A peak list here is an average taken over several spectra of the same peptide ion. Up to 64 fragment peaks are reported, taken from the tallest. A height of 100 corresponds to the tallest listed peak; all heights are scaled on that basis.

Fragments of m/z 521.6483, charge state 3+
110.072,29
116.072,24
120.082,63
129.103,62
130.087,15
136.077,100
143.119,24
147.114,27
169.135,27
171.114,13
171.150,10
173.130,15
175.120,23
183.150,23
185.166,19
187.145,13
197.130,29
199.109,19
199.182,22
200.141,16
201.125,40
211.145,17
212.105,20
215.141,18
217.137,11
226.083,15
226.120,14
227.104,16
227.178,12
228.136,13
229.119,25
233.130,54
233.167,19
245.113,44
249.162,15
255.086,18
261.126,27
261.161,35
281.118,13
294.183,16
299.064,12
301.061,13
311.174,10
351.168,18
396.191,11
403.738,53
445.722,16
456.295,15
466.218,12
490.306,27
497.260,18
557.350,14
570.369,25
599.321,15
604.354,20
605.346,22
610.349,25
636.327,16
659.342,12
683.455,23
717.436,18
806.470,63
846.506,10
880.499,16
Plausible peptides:
#1 KLGVTALYLNPVFK (confident)
Modifications: none
Molecular formula: C76H123N17O18
Calculated monoisotopic mass: 1561.9232 Da
Explained intensity: 30%
Backbone bonds with an ion: 8 of 13
Source protein: Maltodextrin glucosidase (malZ, P21517)
Position in protein: 191-204
Order not shown by the fragments: K1-A6
Explained peaks:
  136.077 imm(Y)
  120.082 imm(F)
  129.103 y1-H2O
  197.130 y3++
  490.306 y4
  147.114 y1
  570.369 b6
  683.455 b7
  604.354 y5
  717.436 y6
  880.499 y7
  294.183 y2
  130.087 y1-NH3
  311.174 NPV internal

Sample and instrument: Biological source: Escherichia coli. Frag. method: HCD.